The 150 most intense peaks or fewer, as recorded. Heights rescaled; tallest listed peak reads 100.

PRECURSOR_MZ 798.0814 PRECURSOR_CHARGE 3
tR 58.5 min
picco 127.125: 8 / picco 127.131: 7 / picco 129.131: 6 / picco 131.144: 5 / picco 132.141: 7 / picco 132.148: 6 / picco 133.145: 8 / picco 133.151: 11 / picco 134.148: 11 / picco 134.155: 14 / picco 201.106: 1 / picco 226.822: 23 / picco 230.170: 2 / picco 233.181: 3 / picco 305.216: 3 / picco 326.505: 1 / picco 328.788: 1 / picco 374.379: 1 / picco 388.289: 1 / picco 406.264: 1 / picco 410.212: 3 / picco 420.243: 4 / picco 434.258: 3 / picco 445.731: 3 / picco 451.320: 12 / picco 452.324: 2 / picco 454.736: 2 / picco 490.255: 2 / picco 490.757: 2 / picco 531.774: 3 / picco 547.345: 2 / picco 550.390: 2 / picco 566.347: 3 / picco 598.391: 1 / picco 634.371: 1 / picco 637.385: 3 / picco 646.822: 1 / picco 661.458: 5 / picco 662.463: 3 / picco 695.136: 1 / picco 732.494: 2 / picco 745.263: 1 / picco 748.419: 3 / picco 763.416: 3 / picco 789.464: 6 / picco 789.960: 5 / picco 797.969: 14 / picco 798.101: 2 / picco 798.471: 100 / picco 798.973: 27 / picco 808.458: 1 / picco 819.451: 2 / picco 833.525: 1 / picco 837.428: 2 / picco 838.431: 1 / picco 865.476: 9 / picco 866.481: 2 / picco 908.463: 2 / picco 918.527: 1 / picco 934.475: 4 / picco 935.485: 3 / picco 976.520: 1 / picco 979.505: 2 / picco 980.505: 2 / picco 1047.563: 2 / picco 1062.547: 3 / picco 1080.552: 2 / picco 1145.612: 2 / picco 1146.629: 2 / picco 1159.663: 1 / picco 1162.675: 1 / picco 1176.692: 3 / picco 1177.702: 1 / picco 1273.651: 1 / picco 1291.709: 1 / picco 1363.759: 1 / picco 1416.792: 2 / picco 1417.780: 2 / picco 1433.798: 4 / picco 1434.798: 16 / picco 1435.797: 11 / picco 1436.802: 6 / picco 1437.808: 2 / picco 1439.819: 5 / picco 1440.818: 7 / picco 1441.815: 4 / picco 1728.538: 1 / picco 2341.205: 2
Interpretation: [TMTpro]-ESTGTGAATFTAQPMADK[TMTpro]
Posterior probability: 99%
Chemical formula: C90[13C]14H168N22[15N]4O35S; Monoisotopic mass: 2391.2237 Da; Precursor mass error: -0.6 ppm; Matched intensity: 30%; Bonds covered: 9 of 17; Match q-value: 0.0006; Organism: Bdellovibrio bacteriovorus; Observed mass: 2391.222 Da
Peak labels: 127.125 is tag reporter; 127.131 is tag reporter; 129.131 is tag reporter; 131.144 is tag reporter; 132.141 is tag reporter; 132.148 is tag reporter; 133.145 is tag reporter; 133.151 is tag reporter; 134.148 is tag reporter; 134.155 is tag reporter; 305.216 is whole tag; 406.264 is a1; 434.258 is b1; 451.320 is y1; 452.324 is y1 isotope; 566.347 is y2; 637.385 is y3; 837.428 is b6; 838.431 is b6 isotope; 865.476 is y5; 866.481 is y5 isotope; 908.463 is b7; 979.505 is b8; 980.505 is b8 isotope; 1062.547 is b9-H2O; 1080.552 is b9
Likely also present: [TMTpro]-TLNDAVEVK[TMTpro] (2+), giving 550.390 is y2; 748.419 is b4; 819.451 is b5; 918.527 is b6; 1047.563 is b7; 1146.629 is b8

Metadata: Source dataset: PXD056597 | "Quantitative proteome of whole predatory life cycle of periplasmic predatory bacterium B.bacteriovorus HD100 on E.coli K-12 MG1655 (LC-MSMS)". The sample originates from Bdellovibrio bacteriovorus HD100. Experimental condition: strain: HD100 and K-12 MG1655; material: cell pellet; genotype: wild type; medium: Ca/HEPES buffer. The digestion used trypsin. Instrument | Orbitrap Fusion Lumos.